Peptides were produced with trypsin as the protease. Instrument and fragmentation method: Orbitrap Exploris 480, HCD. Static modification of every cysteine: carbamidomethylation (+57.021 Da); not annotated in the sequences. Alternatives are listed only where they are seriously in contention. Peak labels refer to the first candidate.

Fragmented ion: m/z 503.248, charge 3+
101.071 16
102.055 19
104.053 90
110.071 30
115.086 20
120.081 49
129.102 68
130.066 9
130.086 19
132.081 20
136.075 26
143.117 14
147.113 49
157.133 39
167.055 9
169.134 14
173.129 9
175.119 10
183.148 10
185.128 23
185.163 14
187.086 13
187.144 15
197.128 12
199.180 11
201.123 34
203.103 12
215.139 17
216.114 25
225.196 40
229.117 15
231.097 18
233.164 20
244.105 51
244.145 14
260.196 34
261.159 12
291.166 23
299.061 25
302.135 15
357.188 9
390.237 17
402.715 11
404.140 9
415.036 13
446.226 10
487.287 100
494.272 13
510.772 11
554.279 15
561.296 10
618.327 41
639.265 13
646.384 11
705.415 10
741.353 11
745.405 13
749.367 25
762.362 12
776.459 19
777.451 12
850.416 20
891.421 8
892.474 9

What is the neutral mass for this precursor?
Take the m/z, subtract 1.00728, multiply what remains by 3, and you get 1506.722 Da.

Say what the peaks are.
imm. E (102.055); imm. M (104.053); y1-H2O (129.102); y1-NH3 (130.086); y1 (147.113); a2 (216.114); b2 (244.105); y5++ (244.145); y3 (291.166); int TEA (302.135); y4 (390.237); y5 (487.287); y6 (618.327); b7-H2O (741.353); y7 (749.367); y8 (850.416)

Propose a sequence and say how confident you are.
GWTEALTMMPVGSK [99%]

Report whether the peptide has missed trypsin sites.
No site was missed.